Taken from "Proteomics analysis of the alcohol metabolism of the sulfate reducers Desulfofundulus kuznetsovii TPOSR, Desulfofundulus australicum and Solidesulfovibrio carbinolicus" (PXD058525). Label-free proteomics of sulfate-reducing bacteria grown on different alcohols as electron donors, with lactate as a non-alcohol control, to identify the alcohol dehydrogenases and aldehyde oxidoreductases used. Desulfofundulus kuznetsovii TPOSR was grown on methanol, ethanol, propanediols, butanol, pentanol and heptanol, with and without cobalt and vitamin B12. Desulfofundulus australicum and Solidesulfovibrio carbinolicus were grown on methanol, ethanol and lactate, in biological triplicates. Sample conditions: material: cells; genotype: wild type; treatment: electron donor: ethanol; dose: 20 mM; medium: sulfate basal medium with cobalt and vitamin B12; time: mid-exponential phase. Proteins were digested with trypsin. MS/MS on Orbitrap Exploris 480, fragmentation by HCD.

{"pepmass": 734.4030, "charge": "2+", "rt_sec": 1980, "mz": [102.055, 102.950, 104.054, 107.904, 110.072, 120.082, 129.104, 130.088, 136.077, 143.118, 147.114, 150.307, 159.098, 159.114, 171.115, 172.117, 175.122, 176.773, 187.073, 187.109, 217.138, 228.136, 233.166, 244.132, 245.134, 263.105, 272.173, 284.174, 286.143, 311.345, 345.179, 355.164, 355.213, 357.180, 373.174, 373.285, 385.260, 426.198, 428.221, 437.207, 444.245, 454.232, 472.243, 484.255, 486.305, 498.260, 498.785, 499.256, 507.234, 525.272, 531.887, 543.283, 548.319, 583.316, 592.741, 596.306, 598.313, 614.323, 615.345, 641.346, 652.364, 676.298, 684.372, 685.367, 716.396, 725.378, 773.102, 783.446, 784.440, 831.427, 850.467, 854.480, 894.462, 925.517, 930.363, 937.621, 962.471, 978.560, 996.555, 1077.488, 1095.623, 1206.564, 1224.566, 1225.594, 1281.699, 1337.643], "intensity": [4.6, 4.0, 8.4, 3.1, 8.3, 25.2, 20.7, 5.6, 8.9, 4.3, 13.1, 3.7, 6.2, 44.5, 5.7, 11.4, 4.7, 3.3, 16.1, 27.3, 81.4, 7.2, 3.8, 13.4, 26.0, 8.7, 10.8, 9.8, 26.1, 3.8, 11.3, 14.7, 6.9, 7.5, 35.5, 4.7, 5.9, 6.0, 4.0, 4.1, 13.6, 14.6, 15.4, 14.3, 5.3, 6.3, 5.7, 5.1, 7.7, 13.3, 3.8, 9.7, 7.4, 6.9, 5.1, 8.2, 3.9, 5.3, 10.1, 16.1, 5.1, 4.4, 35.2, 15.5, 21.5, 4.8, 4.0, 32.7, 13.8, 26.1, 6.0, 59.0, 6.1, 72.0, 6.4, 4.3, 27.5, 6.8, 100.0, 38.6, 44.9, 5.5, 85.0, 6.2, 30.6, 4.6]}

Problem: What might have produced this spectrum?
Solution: {"SVGEVAAAVTVEAHK": 0.90}

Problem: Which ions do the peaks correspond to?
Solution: 102.055 = imm E | 110.072 = imm H | 129.104 = y(1)-H2O | 130.088 = y(1)-NH3 | 143.118 = internal-VA-CO | 147.114 = y(1) | 159.114 = a(2) | 171.115 = internal-VA | 187.073 = internal-GE | 187.109 = b(2) | 244.132 = b(3) | 284.174 = y(2) | 286.143 = internal-VGE | 345.179 = a(4) | 355.164 = b(4)-H2O | 355.213 = y(3) | 357.180 = internal-GEVA | 373.174 = b(4) | 454.232 = b(5)-H2O | 472.243 = b(5) | 484.255 = y(4) | 498.785 = y(10)++ | 525.272 = b(6)-H2O | 543.283 = b(6) | 548.319 = y(11)++ | 583.316 = y(5) | 596.306 = b(7)-H2O | 614.323 = b(7) | 641.346 = y(13)++ | 684.372 = y(6) | 685.367 = b(8) | 783.446 = y(7) | 854.480 = y(8) | 925.517 = y(9) | 996.555 = y(10) | 1095.623 = y(11) | 1281.699 = y(13)

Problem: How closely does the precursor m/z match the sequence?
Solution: The theoretical m/z is 734.3937, which gives an error of +12.6 ppm.

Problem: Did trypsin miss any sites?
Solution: None were missed.

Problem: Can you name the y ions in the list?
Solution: y1, y2, y3, y4, y5, y6, y7, y8, y9, y10, y11 and y13.